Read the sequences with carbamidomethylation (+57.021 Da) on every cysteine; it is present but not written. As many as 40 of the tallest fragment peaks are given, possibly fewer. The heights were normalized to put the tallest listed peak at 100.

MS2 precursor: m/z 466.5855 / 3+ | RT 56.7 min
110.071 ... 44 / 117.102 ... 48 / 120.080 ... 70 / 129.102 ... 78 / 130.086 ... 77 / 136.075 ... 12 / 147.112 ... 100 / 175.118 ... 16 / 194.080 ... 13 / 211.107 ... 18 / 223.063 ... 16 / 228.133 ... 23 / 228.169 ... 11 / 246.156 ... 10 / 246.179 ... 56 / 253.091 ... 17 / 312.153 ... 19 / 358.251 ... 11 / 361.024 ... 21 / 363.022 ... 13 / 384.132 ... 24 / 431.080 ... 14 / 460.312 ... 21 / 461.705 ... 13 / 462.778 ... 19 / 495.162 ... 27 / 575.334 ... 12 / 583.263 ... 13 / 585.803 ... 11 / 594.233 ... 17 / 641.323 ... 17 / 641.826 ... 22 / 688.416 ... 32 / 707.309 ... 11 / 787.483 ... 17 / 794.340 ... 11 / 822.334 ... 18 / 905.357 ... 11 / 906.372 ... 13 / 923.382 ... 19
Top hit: VQMDHVIDTIVK (confidence 99%)
PTMs: none
Calculated monoisotopic mass: 1396.7384 Da
Intensity explained: 61%
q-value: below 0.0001
Source protein: Putative Universal stress protein (NITMOv2_3861, A0A0K2GH07)
Residues: 242-253
Species: Nitrospira moscoviensis
Precursor neutral mass: 1396.735 Da
Order not shown by the fragments: V1-Q2, M3-D4, T9-I10
Matched peaks: y1 147.11; y2 246.18; y4 460.31; y5 575.33; y6 688.42; y7 787.48; y8^2 462.78; y10^2 585.80; b2 228.13; y1-H2O 129.10; y1-NH3 130.09; y2-H2O 228.17; y11-NH3^2 641.32; b2-NH3 211.11; b5-NH3 594.23; int. DH 253.09; int. MDH 384.13; imm(H) 110.07; y11-NH3^2 isotope 641.83

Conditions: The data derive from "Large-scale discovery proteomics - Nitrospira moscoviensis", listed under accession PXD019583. Species: Nitrospira moscoviensis. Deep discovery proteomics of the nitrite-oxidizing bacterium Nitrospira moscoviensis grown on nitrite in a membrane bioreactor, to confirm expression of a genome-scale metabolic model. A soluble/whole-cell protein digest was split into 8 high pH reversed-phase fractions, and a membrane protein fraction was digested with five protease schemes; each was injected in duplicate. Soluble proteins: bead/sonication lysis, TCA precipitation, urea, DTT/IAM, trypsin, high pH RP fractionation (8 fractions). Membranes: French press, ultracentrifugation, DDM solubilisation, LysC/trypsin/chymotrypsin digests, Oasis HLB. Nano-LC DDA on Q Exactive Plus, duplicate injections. The sample: run type: fraction series; strain: M-1; genome: NZ_CP011801.1; material: cells; medium: NOB mineral salts medium with nitrite; setting: membrane bioreactor, steady state; extract: soluble protein fraction, high pH reversed-phase fractionated; fraction: high pH fraction 8. The digestion used trypsin.